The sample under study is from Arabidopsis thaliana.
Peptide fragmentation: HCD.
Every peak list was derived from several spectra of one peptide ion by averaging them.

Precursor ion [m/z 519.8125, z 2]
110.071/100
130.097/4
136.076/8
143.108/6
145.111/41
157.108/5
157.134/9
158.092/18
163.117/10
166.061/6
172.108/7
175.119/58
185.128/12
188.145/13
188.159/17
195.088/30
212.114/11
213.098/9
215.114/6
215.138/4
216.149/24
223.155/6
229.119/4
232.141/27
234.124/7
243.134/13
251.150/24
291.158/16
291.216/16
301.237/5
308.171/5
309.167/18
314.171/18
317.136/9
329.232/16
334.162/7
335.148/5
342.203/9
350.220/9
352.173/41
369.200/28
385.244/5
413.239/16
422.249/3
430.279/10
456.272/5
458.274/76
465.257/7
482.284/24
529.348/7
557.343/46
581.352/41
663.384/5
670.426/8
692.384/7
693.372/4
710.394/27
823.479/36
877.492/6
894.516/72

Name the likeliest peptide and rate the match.
[iTRAQ4plex]-ALEVIHGR
Assignment confidence: 0.99

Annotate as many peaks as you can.
110.071 (immonium H), 145.111 (whole tag), 157.108 (y1-18), 158.092 (y1-17), 175.119 (y1), 195.088 (HG internal), 215.114 (y2-17), 215.138 (LE-28 internal), 216.149 (b1), 223.155 (IH-28 internal), 229.119 (EV internal), 232.141 (y2), 243.134 (LE internal), 251.150 (IH internal), 301.237 (a2), 308.171 (IHG internal), 329.232 (b2), 342.203 (LEV internal), 350.220 (VIH internal), 352.173 (y3-17), 369.200 (y3), 430.279 (a3), 458.274 (b3), 465.257 (y4-17), 482.284 (y4), 529.348 (a4), 557.343 (b4), 581.352 (y5), 670.426 (b5), 692.384 (y6-18), 693.372 (y6-17), 710.394 (y6), 823.479 (y7)

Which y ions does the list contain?
y1, y2, y3, y4, y5, y6 and y7.